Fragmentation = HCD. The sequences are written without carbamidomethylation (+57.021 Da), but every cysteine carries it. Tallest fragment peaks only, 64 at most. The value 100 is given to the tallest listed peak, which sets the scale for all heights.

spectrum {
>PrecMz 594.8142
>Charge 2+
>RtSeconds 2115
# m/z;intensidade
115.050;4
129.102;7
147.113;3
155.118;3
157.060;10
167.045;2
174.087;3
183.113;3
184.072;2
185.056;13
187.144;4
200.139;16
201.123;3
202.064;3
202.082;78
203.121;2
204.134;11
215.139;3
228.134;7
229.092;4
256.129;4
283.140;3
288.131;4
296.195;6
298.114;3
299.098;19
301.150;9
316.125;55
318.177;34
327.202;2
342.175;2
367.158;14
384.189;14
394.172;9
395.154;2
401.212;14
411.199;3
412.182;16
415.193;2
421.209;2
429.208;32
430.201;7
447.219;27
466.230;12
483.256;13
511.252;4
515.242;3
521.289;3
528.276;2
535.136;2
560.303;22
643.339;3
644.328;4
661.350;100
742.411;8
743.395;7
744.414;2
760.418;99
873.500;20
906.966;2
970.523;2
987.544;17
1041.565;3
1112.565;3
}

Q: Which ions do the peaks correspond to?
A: y1 +K 147.113; y2 +G 204.134; y3 +N 318.177; y4 +E 447.219; y5 +L 560.303; y6 +T 661.350; y7 +V 760.418; y8 +L 873.500; y9 +N 987.544; b2 +SN 202.082; b3 +N 316.125; b4 +L 429.208; b5 +V 528.276; b7 +TL 742.411; y1-H2O 129.102; y3-NH3 301.150; y6-H2O 643.339; y6-NH3 644.328; y7-NH3 743.395; y9-NH3 970.523; b2-H2O 184.072; b2-NH3 185.056; b3-H2O 298.114; b3-NH3 299.098; b4-H2O 411.199; b4-NH3 412.182; b5-NH3 511.252; a2 174.087; a3 288.131; a4 401.212; internal-VT-H2O 183.113; internal-TL-CO 187.144; internal-NL-CO 200.139; internal-VT 201.123; internal-TL 215.139; internal-NL 228.134; internal-NN 229.092; internal-NLV 327.202; internal-NNL 342.175

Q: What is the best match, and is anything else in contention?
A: SNNLVTLENGK (very strong, 99%)

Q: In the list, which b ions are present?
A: b2, b3, b4, b5 and b7.

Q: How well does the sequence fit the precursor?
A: Expected m/z 594.8146; deviation -0.6 ppm.

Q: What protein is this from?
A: CD40 ligand (CD40LG, P29965), residues 149 to 159.

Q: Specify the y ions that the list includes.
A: y1, y2, y3, y4, y5, y6, y7, y8 and y9.